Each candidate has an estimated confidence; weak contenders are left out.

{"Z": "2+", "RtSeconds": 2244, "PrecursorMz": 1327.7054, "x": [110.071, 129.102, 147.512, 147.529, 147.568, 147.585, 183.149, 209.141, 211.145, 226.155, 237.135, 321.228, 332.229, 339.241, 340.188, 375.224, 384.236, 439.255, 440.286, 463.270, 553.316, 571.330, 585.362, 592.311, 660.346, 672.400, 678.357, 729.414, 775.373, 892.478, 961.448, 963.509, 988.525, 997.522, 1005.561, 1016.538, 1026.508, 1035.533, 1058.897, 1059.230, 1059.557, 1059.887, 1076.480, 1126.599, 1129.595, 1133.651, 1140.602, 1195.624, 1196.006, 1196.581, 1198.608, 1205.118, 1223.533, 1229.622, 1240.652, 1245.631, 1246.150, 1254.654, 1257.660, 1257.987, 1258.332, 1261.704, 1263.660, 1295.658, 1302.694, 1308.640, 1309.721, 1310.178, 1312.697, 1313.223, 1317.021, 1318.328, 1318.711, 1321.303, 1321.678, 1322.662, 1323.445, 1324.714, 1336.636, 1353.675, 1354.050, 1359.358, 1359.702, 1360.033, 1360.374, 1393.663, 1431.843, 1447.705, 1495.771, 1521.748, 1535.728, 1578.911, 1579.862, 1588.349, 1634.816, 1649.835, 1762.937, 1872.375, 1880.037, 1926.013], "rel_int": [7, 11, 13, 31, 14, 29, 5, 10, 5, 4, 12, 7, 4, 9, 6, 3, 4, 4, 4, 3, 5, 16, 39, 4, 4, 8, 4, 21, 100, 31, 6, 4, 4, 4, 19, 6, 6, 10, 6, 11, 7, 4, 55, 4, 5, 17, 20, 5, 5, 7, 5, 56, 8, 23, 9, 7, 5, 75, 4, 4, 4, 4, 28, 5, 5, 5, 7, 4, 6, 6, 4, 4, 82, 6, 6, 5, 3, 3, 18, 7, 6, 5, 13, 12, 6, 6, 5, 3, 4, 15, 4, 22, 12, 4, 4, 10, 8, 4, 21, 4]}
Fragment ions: 129.102 [y1-H2O], 183.149 [internal PI-CO], 211.145 [internal PI], 340.188 [internal PIE], 375.224 [y3], 384.236 [b4], 439.255 [internal PIEV], 585.362 [y5], 660.346 [b6], 672.400 [y6], 729.414 [y7], 775.373 [b7], 892.478 [y8], 961.448 [b8], 963.509 [b16++], 988.525 [y9-NH3], 1005.561 [y9], 1026.508 [b18-H2O++], 1035.533 [b18++], 1076.480 [b9], 1133.651 [y10], 1140.602 [b20++], 1205.118 [b21++], 1223.533 [b10], 1245.631 [b22-H2O++], 1246.150 [b22-NH3++], 1254.654 [b22++], 1308.640 [a11], 1318.711 [precursor-H2O++], 1336.636 [b11], 1393.663 [b12], 1431.843 [y13], 1521.748 [b13], 1578.911 [y14], 1649.835 [b14], 1762.937 [b15], 1880.037 [y16], 1926.013 [b16]
Putative peptide: GGIREFDWDFIGKKIYGSPIEVK
Confidence: confident
Chemical formula: C125H188N30O34
Theoretical neutral mass: 2653.3904 Da
Intensity explained: 61%
Bonds covered: 17 of 22
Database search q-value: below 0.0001
From protein: ROK family protein (Amuc_0590, B2UPF0)
Residues: 106-128
Organism: Akkermansia muciniphila
Neutral mass: 2653.396 Da

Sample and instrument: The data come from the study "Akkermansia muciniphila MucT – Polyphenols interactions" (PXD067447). Derived from Akkermansia muciniphila ATCC BAA-835. Conditions of this sample: strain: MucT (ATCC BAA-835); material: cells; medium: basal medium; treatment: vehicle control; time: 12 h. The protein sample was treated with trypsin for digestion. Fragmentation: HCD; instrument: Orbitrap Exploris 480.